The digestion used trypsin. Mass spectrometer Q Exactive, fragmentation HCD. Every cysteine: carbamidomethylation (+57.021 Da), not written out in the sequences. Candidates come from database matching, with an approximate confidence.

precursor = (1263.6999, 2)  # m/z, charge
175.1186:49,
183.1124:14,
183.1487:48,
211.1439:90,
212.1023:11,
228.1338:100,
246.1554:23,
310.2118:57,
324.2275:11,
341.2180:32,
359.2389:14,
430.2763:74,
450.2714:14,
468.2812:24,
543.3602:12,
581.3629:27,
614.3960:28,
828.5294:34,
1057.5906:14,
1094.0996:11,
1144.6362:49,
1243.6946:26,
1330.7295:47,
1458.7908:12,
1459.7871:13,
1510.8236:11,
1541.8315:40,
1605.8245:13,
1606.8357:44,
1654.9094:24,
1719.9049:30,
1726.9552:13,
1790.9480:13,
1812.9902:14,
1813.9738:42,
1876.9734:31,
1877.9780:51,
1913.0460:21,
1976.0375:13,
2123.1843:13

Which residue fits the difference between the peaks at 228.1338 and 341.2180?
The interval measures 113.0842 and matches leucine or isoleucine (L/I), residue mass 113.0841.

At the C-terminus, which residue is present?
Arginine, R.

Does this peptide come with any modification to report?
Yes: oxidation on M10.

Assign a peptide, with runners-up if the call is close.
1. LNIPIVSAIM[Oxidation]QSVSNDTLAIALAR - 99%

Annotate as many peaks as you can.
y1 (175.1186); y2 (246.1554); y3 (359.2389); y4 (430.2763); y5 (543.3602); y6 (614.3960); y8 (828.5294); y10 (1057.5906); y11 (1144.6362); y12 (1243.6946); y13 (1330.7295); y14 (1458.7908); y15 (1605.8245); y18 (1876.9734); y19 (1976.0375); b2 (228.1338); b3 (341.2180); y15-CH4SO (1541.8315); y16-CH4SO (1654.9094); internal-IP-CO (183.1487); internal-IP (211.1439); internal-PIV (310.2118); internal-IPI (324.2275); internal-PIVSA (468.2812); internal-PIVSAI (581.3629); y14 isotope (1459.7871); y18 isotope (1877.9780)

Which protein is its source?
IMP dehydrogenase (Cthe_0681, A3DD87, Acetivibrio thermocellus), residues 50 to 73; it is shared, with other genes numbering 1.

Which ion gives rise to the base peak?
Ion: b2. m/z: 228.1338. Corresponds to the first 2 residues (LN), charge 1+.